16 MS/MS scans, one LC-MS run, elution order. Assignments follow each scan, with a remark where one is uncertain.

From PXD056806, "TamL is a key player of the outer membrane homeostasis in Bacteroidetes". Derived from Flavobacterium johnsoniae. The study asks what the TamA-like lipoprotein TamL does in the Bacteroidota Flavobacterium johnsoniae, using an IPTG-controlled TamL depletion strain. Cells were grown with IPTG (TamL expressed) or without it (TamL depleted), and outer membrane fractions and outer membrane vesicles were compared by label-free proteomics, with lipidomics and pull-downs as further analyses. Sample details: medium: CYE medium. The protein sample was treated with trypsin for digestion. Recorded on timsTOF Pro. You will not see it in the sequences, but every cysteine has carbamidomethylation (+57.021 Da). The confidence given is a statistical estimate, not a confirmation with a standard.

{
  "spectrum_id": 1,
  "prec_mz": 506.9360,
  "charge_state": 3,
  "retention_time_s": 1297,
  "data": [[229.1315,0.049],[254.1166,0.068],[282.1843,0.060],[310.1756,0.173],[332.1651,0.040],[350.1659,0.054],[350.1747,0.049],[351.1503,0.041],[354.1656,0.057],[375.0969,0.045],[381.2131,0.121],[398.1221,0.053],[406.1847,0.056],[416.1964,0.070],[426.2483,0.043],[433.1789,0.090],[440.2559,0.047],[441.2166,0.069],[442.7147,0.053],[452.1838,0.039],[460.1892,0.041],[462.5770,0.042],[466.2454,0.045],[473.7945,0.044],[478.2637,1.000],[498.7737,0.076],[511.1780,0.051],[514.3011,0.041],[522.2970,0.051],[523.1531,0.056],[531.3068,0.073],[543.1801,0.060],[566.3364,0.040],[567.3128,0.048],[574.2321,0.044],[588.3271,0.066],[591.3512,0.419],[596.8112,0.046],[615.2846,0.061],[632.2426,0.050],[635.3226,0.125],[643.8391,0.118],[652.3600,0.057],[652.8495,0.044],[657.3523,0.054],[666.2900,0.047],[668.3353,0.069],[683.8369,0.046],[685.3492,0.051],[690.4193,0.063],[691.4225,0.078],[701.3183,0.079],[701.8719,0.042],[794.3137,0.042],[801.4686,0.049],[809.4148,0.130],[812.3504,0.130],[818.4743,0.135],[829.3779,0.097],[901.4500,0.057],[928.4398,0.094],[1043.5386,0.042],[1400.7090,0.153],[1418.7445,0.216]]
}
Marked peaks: y2 (310.1756); y3 (381.2131); y4 (478.2637); y5 (591.3512); y6 (690.4193); y7 (818.4743); y8++ (473.7945); y10++ (588.3271); y11++ (652.3600); b6 (701.3183); b7 (829.3779); b8 (928.4398); y9-NH3++ (522.2970); y11-NH3++ (643.8391); y12-NH3 (1400.7090); b7-NH3 (812.3504); b7-H2O++ (406.1847); b11-NH3++ (596.8112)
ID: TNQDNKQVLPAYK
Chance of being right: 0.99

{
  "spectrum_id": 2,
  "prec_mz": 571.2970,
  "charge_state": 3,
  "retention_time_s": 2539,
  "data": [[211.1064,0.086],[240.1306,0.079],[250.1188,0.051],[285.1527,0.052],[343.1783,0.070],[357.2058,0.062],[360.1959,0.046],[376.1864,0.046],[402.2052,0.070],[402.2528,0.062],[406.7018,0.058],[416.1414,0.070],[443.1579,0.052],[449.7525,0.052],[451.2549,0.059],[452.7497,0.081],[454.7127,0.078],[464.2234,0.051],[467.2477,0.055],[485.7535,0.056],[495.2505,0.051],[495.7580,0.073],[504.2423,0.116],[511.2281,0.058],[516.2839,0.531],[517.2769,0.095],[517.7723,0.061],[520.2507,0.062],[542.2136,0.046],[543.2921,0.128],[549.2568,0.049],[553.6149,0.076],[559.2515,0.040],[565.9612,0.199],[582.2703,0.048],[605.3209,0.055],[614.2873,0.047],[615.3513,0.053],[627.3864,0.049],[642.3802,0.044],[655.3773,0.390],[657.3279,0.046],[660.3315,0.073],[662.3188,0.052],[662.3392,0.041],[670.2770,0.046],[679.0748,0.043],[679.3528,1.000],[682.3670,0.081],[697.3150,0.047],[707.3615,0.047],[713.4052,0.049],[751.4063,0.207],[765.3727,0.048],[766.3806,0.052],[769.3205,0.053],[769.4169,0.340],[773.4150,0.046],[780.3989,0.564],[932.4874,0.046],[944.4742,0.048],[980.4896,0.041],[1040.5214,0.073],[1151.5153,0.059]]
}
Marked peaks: y3 (402.2528); y4 (516.2839); y5 (679.3528); y6 (780.3989); b7 (655.3773); b8 (769.4169); b9 (932.4874); b10++ (517.2769); y5-NH3 (662.3188); y8-H2O++ (520.2507); b2-H2O (240.1306); b8-H2O (751.4063); a7 (627.3864)
ID: KEVGAGLNYTYNNLR
Chance of being right: 0.90

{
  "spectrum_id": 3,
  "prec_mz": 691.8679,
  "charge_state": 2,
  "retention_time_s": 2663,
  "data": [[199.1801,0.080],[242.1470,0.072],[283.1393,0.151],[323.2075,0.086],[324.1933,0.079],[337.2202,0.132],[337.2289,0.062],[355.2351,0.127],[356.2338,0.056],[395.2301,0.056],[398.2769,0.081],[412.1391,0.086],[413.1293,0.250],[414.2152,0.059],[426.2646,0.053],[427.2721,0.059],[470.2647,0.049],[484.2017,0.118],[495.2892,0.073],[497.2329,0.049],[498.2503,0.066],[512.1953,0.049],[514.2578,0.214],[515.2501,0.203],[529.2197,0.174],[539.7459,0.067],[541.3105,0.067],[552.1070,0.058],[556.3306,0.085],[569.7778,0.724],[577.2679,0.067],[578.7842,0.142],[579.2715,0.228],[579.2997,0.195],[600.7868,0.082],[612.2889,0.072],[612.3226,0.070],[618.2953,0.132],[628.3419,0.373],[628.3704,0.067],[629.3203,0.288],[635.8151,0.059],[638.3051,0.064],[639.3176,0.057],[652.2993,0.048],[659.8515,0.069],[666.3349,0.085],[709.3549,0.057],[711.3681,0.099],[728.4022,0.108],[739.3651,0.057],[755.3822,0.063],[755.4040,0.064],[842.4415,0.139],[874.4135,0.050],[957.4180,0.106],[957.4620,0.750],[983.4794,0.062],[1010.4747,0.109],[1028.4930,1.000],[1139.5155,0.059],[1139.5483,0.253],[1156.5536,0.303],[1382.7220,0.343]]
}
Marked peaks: y5 (515.2501); y6 (628.3419); y8 (842.4415); y9 (957.4620); y10 (1028.4930); y11 (1156.5536); y11++ (578.7842); b3 (355.2351); b4 (426.2646); b7 (755.4040); y10-H2O (1010.4747); y11-NH3 (1139.5483); y11-H2O++ (569.7778); b3-H2O (337.2202); b6-H2O (638.3051); a2 (199.1801); a4 (398.2769); p (1382.7220)
ID: LLQADDVIT[Dehydrated]NNGK
Chance of being right: 0.50

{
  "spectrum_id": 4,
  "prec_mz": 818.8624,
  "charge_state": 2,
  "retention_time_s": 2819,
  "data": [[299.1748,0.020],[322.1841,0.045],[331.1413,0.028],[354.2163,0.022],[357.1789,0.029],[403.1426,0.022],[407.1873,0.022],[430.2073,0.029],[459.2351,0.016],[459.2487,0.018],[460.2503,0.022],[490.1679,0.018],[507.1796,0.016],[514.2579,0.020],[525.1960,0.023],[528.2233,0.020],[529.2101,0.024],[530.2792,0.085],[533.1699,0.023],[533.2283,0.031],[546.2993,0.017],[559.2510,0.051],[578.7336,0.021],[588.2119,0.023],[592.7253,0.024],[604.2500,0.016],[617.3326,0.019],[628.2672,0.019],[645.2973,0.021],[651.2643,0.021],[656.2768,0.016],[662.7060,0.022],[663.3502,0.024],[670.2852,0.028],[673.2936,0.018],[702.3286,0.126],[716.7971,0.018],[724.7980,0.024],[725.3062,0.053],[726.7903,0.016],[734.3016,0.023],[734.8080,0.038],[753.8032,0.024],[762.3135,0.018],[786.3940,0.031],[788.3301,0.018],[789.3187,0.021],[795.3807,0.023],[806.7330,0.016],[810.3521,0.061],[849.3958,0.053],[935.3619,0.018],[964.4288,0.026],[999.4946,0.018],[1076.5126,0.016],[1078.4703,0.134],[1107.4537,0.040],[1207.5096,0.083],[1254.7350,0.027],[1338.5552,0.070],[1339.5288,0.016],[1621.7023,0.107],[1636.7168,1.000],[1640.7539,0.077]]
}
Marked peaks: y2 (322.1841); y3 (459.2487); y4 (530.2792); y6 (702.3286); y7 (849.3958); y8 (964.4288); y9 (1078.4703); y10 (1207.5096); y10++ (604.2500); y11 (1338.5552); y13++ (762.3135); b3 (299.1748); b4 (430.2073); b5 (559.2510); b6 (673.2936); b7 (788.3301); b10 (1107.4537); y12-H2O++ (724.7980); y12-NH3++ (725.3062); y13-NH3++ (753.8032); b6-NH3 (656.2768); a6 (645.2973); p-NH3++ (810.3521); p (1636.7168)
ID: IGQMENN[Deamidated]FGDAHFR
Chance of being right: 0.99

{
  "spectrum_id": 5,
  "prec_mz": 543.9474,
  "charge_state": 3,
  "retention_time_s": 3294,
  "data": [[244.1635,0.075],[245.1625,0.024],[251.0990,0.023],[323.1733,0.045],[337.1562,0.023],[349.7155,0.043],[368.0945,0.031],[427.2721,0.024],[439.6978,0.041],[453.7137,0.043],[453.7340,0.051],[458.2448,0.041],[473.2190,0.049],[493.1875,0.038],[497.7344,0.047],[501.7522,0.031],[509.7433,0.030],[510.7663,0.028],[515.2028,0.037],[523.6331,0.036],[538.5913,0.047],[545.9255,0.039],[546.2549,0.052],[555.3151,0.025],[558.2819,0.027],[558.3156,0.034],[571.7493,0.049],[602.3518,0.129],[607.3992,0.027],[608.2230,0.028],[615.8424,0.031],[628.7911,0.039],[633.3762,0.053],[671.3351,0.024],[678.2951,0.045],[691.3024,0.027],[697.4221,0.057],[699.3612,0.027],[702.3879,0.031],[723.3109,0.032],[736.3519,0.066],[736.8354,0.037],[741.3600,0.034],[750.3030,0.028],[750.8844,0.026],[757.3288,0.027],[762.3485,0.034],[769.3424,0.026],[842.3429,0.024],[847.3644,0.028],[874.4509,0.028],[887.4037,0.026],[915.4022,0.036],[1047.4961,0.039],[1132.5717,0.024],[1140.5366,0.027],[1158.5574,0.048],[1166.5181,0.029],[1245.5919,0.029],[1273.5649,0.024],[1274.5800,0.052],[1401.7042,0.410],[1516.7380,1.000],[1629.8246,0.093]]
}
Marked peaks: nothing assigned
ID: no peptide assigned

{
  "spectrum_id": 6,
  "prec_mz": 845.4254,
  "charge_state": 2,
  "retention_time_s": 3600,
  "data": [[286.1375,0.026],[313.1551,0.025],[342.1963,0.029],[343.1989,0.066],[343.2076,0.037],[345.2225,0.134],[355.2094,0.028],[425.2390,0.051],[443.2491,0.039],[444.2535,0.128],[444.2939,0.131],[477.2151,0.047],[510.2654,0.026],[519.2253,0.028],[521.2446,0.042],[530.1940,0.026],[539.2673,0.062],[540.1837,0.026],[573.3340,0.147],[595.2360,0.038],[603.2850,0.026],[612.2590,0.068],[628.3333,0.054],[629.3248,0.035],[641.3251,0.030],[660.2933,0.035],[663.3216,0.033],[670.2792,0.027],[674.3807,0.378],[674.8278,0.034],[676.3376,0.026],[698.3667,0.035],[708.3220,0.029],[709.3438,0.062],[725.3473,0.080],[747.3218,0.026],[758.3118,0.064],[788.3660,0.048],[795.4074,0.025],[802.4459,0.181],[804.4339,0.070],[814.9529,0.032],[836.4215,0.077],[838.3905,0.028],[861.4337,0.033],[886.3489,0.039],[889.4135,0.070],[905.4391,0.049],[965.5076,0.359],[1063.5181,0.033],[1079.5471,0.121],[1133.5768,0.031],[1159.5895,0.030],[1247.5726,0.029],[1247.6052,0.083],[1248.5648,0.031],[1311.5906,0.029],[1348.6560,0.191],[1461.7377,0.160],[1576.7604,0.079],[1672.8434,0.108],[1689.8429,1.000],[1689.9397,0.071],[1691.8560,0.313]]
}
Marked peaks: y3 (345.2225); y4 (444.2939); y5 (573.3340); y6 (674.3807); y7 (802.4459); y8 (965.5076); y9 (1079.5471); y11 (1247.6052); y12 (1348.6560); y12++ (674.8278); y13 (1461.7377); y14 (1576.7604); b3 (342.1963); b4 (443.2491); b7 (725.3473); y10-NH3 (1133.5768); b4-H2O (425.2390); b7-NH3 (708.3220); p-H2O++ (836.4215); p (1689.8429)
ID: LDITN[Ammonia-loss]ANYQTEVLGR
Chance of being right: 0.60
Other possibilities: LDITNAN[Ammonia-loss]YQTEVLGR 0.15

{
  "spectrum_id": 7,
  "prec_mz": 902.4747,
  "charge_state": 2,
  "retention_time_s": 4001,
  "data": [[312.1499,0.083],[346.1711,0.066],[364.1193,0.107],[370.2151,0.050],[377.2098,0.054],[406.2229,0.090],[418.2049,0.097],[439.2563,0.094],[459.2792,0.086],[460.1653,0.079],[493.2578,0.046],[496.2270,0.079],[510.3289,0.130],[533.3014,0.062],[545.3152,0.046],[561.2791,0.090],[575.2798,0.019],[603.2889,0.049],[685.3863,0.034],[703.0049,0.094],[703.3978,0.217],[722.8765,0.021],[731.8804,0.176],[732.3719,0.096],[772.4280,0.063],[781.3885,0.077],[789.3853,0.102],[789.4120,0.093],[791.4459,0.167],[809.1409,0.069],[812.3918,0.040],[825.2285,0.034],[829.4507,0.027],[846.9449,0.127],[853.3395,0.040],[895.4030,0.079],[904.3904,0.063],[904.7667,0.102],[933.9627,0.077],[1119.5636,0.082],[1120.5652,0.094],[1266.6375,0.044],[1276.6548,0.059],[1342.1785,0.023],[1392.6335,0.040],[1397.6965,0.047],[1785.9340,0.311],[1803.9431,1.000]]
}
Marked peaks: y4 (406.2229); y5 (493.2578); y7 (703.3978); y12 (1119.5636); y13 (1266.6375); y15++ (731.8804); y16++ (789.3853); b4 (439.2563); b6 (685.3863); b7 (772.4280); b8 (829.4507); y15-H2O++ (722.8765); p (1803.9431); y12 iso1 (1120.5652)
ID: LIDPVFSGNASPISGTTK
Chance of being right: 0.99

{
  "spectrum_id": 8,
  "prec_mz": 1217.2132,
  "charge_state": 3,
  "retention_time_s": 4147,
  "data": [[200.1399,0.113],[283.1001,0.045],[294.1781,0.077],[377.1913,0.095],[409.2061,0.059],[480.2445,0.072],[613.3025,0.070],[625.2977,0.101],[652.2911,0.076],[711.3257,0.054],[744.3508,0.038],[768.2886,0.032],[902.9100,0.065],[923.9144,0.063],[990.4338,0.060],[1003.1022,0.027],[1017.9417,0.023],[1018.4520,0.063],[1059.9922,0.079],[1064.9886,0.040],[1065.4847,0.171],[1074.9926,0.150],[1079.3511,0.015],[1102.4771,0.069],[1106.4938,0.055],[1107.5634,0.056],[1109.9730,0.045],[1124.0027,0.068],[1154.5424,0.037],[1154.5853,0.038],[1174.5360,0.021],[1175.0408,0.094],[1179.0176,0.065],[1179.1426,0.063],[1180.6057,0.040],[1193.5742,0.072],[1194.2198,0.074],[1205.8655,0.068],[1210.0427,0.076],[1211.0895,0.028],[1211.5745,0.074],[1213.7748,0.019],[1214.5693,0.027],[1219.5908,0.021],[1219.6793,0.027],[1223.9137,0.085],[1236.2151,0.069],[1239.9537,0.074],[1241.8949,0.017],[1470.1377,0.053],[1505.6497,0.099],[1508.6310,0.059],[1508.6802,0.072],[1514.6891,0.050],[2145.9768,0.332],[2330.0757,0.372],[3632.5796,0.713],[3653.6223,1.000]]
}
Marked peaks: y2 (294.1781); y3 (409.2061); y4 (480.2445); y7 (711.3257); y10 (1102.4771); b15++ (902.9100); b19 (2145.9768); b20++ (1124.0027); b21++ (1174.5360); b22++ (1210.0427); b26++ (1470.1377); b19-NH3++ (1064.9886); b21-H2O (2330.0757)
ID: ALNVHYTYQDNLNEENGGITTAEDFESGSADFK
Chance of being right: 0.90

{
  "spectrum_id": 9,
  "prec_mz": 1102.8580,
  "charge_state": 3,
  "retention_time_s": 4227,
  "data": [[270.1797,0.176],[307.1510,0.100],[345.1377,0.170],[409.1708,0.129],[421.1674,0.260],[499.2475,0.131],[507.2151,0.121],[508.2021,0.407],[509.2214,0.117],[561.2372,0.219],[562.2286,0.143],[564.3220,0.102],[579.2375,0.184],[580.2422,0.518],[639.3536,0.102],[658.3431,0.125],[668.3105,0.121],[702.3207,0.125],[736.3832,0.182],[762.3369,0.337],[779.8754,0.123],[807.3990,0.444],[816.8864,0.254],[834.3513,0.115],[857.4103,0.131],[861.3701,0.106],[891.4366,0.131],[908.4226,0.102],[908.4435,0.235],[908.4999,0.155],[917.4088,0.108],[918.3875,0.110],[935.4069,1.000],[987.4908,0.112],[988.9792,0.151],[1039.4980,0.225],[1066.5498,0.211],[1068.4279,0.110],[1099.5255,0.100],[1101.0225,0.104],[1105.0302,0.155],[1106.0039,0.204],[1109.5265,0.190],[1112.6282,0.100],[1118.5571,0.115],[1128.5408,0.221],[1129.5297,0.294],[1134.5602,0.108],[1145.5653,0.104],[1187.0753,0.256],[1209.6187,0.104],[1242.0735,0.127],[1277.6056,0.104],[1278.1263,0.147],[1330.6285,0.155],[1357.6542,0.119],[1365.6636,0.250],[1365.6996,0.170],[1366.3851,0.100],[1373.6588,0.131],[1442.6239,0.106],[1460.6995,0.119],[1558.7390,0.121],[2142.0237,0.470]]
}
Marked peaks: y5 (564.3220); y8 (807.3990); y9 (908.4435); y11 (1128.5408); y13 (1330.6285); y15 (1558.7390); y15++ (779.8754); y20++ (987.4908); b5 (508.2021); b6 (579.2375); b9 (834.3513); b10 (935.4069); b12 (1145.5653); y9-NH3 (891.4366); y14-NH3 (1442.6239); y23-NH3++ (1129.5297); b6-H2O (561.2372); b10-H2O (917.4088); internal-TAGN[Deamidated] (345.1377)
ID: GTDYAAPTGTPISTTASGVVETTGYTAGN[Deamidated]GNFVK
Chance of being right: 0.85

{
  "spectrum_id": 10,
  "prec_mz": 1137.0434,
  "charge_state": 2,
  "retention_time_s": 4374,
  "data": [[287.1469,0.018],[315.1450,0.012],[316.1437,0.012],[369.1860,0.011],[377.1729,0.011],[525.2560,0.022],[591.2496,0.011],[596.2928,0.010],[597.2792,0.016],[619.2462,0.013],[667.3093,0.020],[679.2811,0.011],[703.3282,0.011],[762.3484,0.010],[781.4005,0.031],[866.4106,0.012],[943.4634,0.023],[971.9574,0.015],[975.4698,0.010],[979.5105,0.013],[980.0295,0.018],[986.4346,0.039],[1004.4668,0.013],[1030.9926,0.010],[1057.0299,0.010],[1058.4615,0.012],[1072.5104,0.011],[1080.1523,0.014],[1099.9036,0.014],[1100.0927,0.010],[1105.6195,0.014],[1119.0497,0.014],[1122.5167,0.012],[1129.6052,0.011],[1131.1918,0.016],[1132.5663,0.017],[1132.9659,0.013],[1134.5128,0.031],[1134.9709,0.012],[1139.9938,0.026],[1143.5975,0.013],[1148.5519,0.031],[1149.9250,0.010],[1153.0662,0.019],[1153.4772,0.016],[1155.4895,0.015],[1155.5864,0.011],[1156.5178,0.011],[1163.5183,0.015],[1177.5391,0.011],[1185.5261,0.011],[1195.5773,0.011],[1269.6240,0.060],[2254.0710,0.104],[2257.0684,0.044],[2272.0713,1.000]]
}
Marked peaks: y6 (667.3093); y8 (943.4634); y11 (1269.6240); y18++ (1072.5104); b2 (315.1450); b8-NH3 (986.4346); a2 (287.1469); p (2272.0713)
ID: QWVQFENAPQTYLANYSGR with an M+1 precursor
Chance of being right: 0.55

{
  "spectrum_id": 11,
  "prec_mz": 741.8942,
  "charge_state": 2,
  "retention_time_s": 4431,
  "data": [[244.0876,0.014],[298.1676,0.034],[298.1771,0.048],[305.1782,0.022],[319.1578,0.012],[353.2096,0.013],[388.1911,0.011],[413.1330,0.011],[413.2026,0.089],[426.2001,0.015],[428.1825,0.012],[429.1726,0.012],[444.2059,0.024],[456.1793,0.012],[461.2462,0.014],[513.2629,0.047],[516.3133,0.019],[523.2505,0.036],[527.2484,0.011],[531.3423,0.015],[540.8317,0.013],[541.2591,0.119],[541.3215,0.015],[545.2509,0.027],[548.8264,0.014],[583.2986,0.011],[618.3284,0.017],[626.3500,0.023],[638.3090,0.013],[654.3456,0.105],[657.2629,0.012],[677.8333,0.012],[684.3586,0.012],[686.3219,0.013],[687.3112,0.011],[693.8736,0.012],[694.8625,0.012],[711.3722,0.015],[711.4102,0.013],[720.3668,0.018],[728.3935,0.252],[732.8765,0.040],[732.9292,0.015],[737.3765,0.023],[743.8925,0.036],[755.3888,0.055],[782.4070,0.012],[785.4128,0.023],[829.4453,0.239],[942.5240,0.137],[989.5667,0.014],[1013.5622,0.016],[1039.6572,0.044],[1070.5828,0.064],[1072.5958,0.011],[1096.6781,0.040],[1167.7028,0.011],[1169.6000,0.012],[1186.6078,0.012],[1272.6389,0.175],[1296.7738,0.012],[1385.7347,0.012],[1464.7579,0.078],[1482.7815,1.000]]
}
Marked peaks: y4 (516.3133); y6 (728.3935); y7 (829.4453); y8 (942.5240); y9 (1013.5622); y10 (1070.5828); y12 (1272.6389); y13 (1385.7347); b3 (298.1771); b4 (413.2026); b6 (541.2591); b7 (654.3456); b8 (755.3888); y6-NH3 (711.3722); y13-H2O++ (684.3586); b6-H2O (523.2505); b8-H2O (737.3765); a6 (513.2629); a7 (626.3500); p (1482.7815)
ID: PLSDGAITPDDILR
Chance of being right: 0.99

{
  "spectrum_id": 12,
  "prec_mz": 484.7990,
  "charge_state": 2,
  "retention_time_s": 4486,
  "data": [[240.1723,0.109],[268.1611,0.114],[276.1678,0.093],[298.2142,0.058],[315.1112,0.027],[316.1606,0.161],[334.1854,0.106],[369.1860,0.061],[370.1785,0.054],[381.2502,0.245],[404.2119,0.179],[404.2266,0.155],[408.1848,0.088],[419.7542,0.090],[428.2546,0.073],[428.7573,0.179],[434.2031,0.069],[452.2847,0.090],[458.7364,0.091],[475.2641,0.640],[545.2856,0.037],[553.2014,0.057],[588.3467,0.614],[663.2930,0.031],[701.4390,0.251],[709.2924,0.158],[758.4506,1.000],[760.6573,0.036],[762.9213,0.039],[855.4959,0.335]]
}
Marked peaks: y2 (276.1678); y4 (404.2266); y5 (475.2641); y6 (588.3467); y7 (701.4390); y8 (758.4506); y9 (855.4959); y9++ (428.2546); b3 (268.1611); b4 (381.2502); y3-NH3 (316.1606); a3 (240.1723); internal-LIA (298.2142); internal-PGLIA (452.2847)
ID: IPGLIAAGTR
Chance of being right: 0.99

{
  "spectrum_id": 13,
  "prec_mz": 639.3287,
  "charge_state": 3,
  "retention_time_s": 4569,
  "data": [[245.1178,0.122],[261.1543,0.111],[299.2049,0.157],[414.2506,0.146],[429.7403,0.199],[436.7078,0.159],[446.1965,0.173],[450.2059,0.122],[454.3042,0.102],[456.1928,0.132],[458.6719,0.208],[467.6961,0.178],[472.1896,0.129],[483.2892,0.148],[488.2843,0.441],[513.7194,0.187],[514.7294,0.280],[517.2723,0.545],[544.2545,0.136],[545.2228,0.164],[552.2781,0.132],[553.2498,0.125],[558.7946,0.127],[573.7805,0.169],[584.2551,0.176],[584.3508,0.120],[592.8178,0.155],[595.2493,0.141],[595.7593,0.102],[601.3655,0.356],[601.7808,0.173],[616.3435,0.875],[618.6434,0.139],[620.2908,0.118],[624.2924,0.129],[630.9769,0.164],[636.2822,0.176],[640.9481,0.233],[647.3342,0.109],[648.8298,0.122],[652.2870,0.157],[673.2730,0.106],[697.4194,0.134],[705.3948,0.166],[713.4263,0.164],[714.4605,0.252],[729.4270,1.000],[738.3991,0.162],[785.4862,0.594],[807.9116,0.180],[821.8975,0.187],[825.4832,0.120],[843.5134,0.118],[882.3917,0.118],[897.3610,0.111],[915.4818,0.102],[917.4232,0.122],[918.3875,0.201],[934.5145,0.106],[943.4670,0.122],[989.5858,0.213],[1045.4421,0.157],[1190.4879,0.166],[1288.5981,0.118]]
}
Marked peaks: y2 (261.1543); y4 (488.2843); y5 (601.3655); y6 (714.4605); y7 (785.4862); y9 (989.5858); y5-NH3 (584.3508); y6-NH3 (697.4194); y8-NH3 (825.4832)
ID: SSINSHDWFGALINLNK
Chance of being right: 0.90

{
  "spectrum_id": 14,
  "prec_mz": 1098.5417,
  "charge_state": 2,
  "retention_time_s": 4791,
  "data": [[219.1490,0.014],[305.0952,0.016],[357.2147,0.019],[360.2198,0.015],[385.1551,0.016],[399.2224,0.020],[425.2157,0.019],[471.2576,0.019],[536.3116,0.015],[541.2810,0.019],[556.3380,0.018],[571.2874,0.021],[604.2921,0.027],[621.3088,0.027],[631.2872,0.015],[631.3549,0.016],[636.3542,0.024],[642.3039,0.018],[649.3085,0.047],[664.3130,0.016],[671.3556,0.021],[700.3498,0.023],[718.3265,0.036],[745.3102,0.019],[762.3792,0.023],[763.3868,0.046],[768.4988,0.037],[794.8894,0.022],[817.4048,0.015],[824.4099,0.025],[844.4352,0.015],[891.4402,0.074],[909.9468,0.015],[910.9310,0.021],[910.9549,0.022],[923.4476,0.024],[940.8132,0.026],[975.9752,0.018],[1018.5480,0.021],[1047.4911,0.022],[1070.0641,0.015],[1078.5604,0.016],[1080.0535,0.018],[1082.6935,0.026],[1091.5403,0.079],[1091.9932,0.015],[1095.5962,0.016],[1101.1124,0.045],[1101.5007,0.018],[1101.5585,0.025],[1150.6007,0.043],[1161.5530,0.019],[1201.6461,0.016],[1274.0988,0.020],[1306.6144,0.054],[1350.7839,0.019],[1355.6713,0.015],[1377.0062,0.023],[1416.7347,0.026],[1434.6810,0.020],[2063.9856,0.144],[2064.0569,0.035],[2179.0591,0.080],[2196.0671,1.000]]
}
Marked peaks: y3 (360.2198); y5 (604.2921); y6 (718.3265); y7 (817.4048); y11 (1306.6144); y12 (1434.6810); y16++ (909.9468); b6 (649.3085); b7 (762.3792); b10 (1150.6007); b18 (2063.9856); y4-H2O (471.2576); y10-H2O++ (571.2874); b6-H2O (631.2872); a2 (219.1490); a6 (621.3088); p (2196.0671)
ID: VFMN[Deamidated]GVIQFINDVNDEKVN
Chance of being right: 0.90

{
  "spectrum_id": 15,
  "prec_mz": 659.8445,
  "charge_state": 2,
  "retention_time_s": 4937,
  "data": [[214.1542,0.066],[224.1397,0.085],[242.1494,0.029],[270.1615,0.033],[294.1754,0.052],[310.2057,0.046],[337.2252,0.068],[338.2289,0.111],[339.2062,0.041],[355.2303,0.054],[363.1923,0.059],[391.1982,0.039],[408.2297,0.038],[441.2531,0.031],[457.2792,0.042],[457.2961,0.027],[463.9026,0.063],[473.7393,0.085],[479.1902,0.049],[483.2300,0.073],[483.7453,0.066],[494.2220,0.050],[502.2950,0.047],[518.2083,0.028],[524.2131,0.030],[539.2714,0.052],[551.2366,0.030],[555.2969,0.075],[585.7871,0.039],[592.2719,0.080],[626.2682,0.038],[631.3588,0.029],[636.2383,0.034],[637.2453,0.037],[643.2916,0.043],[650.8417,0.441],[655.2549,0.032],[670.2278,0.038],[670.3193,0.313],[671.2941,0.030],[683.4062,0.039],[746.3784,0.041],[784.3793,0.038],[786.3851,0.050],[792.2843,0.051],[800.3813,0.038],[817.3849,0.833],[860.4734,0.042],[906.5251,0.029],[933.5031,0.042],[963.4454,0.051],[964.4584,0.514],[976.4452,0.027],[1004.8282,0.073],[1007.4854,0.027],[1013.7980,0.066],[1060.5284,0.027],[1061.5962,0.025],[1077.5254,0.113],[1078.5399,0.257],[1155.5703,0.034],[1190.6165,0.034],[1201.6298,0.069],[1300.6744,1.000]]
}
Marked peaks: y2 (294.1754); y3 (441.2531); y4 (555.2969); y5 (670.3193); y6 (817.3849); y7 (964.4584); y8 (1077.5254); y8++ (539.2714); y9 (1190.6165); b2 (242.1494); b3 (355.2303); b4 (502.2950); y8-NH3 (1060.5284); b2-H2O (224.1397); b3-H2O (337.2252); b5-H2O (631.3588); b6-H2O (746.3784); b8-H2O (1007.4854); b9-NH3 (1155.5703); a2 (214.1542); p-H2O++ (650.8417); internal-LFF (408.2297); internal-FFDN (524.2131)
ID: QLLFFDNFFK
Chance of being right: 0.99

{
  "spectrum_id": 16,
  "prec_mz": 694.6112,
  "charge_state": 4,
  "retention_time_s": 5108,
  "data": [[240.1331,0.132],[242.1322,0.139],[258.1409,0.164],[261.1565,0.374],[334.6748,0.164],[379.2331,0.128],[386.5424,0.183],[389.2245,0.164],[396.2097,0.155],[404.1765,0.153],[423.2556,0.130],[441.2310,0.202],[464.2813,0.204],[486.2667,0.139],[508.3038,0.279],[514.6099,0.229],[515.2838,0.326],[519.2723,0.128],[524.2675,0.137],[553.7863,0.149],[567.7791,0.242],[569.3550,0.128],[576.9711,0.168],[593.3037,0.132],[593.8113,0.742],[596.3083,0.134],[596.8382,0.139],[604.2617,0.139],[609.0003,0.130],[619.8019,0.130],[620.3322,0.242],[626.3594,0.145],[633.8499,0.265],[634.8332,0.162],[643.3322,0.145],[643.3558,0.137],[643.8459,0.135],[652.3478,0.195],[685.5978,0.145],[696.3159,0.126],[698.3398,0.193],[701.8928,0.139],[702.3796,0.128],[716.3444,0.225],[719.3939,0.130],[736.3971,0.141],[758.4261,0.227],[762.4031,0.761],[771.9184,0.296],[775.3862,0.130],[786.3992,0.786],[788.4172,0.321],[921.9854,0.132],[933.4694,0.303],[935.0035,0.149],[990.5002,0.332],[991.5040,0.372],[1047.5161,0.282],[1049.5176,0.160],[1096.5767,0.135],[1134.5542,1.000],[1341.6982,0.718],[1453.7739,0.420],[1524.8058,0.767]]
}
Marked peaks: y4 (508.3038); y6 (786.3992); y7 (933.4694); y8 (990.5002); y9 (1047.5161); y9++ (524.2675); y10 (1134.5542); y10++ (567.7791); b2 (258.1409); b6 (716.3444); b10++ (593.8113); b10+++ (396.2097); b11++ (643.3322); b14++ (771.9184); b16+++ (576.9711); b18++ (921.9854); b2-H2O (240.1331); b6-H2O (698.3398); b11-NH3++ (634.8332); b13-H2O++ (719.3939); b14-H2O (1524.8058); y8 iso1 (991.5040)
ID: EKESELKVN[Deamidated]QVGLSVSGGFDYFITK
Chance of being right: 0.45
Other possibilities: EKESELKVNQ[Deamidated]VGLSVSGGFDYFITK 0.30; EKESELKVNQVGLSVSGGFDYFITK with an M+1 precursor 0.10